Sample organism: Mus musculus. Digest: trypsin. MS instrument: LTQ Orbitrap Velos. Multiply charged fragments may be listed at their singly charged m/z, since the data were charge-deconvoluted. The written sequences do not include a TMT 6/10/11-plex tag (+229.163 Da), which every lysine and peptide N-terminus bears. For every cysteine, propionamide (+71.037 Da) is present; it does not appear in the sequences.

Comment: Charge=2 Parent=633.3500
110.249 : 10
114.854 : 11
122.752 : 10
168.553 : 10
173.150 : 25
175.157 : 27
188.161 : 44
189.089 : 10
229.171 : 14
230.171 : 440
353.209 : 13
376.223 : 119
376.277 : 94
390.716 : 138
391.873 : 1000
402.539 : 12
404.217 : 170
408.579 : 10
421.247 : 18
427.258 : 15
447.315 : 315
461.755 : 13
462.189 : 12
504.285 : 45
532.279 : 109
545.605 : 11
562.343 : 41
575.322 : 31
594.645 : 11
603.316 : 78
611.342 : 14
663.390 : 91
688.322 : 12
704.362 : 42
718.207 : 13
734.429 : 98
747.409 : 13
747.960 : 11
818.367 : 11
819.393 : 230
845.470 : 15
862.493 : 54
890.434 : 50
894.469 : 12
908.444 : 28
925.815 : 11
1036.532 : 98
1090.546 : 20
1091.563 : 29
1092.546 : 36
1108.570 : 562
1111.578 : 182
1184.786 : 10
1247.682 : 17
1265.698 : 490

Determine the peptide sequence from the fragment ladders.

Converting the precursor at m/z 633.3500 (2+) to neutral mass gives 1264.685 Da.

y series, read from the C-terminus, starting from water plus a proton (19.018):
y1 376.277: +357.259 = K(+229.16)
y2 447.315: +71.038 = A
y3 562.343: +115.028 = D
y4 663.390: +101.047 = T
y5 734.429: +71.039 = A
y6 862.493: +128.064 = Q
Remainder from the last y ion to MH+: 403.20 = C(+71.04) with the terminal +229.16

b series, read from the N-terminus, starting from a proton (1.007):
b1 404.217: +403.210 = C(+71.04) with the terminal +229.16
b2 532.279: +128.062 = Q
b3 603.316: +71.037 = A
b4 704.362: +101.046 = T
b5 819.393: +115.031 = D
b6 890.434: +71.041 = A
Spacing between the final b ion and MH+ minus water: 357.25 = K(+229.16)

Record: peptide CQATDAK, matched; mass 1264.685 Da, calculated.

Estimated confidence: 99%
Marked peaks: y1 376.277; y2 447.315; y3 562.343; y4 663.390; y5 734.429; y6 862.493; b1 404.217; b2 532.279; b3 603.316; b4 704.362; b5 819.393; b6 890.434; y6-NH3 845.470; a1 376.223; a2 504.285; a3 575.322; p 1265.698; tag ion 230.171